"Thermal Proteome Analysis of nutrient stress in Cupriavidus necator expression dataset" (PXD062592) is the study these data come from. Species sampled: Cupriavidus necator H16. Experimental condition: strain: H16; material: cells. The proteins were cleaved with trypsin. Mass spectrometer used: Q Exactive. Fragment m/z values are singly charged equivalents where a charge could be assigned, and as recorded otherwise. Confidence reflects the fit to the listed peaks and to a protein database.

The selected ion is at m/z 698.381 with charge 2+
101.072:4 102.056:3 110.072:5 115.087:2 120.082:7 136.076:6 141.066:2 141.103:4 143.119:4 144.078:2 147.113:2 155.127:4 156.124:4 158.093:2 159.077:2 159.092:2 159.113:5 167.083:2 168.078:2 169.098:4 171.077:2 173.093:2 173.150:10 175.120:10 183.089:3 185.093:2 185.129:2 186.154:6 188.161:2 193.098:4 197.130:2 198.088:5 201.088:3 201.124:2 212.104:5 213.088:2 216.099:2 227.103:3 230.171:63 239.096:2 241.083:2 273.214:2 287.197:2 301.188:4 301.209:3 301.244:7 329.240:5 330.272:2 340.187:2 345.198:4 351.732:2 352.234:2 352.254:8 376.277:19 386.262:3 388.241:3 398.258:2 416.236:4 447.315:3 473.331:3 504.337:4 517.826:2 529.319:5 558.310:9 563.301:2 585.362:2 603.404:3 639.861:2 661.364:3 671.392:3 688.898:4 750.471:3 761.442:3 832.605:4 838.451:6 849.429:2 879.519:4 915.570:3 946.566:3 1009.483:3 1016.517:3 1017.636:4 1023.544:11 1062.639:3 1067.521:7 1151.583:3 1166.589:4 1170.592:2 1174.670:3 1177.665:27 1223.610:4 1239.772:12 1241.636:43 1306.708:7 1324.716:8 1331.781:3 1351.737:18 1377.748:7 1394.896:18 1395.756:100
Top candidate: (+229.16)-VGGDK(+229.16)FDEA 85%
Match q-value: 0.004; Organism: Cupriavidus necator; Order not fixed by the main ion series: G3-D4
Annotated peaks:
- 102.056: imm. E
- 120.082: imm. F
- 201.088: y2-H2O
- 230.171: tag ion
- 301.244: a1
- 329.240: b1
- 386.262: b2
- 558.310: b4
- 838.451: y5
- 915.570: b5
- 1062.639: b6
- 1067.521: y8
- 1177.665: b7
- 1306.708: b8
- 1395.756: parent